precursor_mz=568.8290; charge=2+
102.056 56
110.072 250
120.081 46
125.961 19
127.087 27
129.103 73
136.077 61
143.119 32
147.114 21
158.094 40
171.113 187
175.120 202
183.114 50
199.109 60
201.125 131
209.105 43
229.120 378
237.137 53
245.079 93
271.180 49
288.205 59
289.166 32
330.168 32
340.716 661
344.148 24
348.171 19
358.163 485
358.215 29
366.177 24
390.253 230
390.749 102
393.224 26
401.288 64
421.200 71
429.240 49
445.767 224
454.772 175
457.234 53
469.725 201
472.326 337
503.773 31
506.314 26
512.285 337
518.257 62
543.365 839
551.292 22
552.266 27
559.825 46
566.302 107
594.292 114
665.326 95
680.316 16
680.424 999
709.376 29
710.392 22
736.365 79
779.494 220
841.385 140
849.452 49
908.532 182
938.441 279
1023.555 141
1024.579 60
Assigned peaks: 175.12 -> y1 +R, 288.21 -> y2 +L, 401.29 -> y3 +I, 472.33 -> y4 +A, 543.37 -> y5 +A, 680.42 -> y6 +H, 340.72 -> y6²⁺, 779.49 -> y7 +V, 390.25 -> y7²⁺, 908.53 -> y8 +E, 454.77 -> y8²⁺, 1023.56 -> y9 +D, 512.29 -> y9²⁺, 229.12 -> b2 +LD, 358.16 -> b3 +E, 457.23 -> b4 +V, 594.29 -> b5 +H, 665.33 -> b6 +A, 736.37 -> b7 +A, 849.45 -> b8 +I, 158.09 -> y1-NH3, 271.18 -> y2-NH3, 445.77 -> y8-H2O²⁺, 503.77 -> y9-NH3²⁺, 201.13 -> a2, 330.17 -> a3, 559.83 -> precursor-H2O²⁺, 209.11 -> HA internal, 237.14 -> VH internal, 245.08 -> DE internal, 344.15 -> DEV internal, 348.17 -> EVH-H2O internal, 366.18 -> EVH internal, 393.22 -> HAAI internal, 102.06 -> imm E, 110.07 -> imm H
Possible identities:
- LDEVHAAILR	high, 99%
Calculated monoisotopic mass: 1135.6350 Da; Cleavages seen: 9 of 9; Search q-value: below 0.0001; Precursor neutral mass: 1135.643 Da

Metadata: Sample conditions: material: cells; genotype: wild type; treatment: electron donor: ethanol; dose: 20 mM; medium: sulfate basal medium with cobalt and vitamin B12; time: mid-exponential phase. Proteolysis: trypsin. Acquisition details: instrument Orbitrap Exploris 480, fragmentation HCD.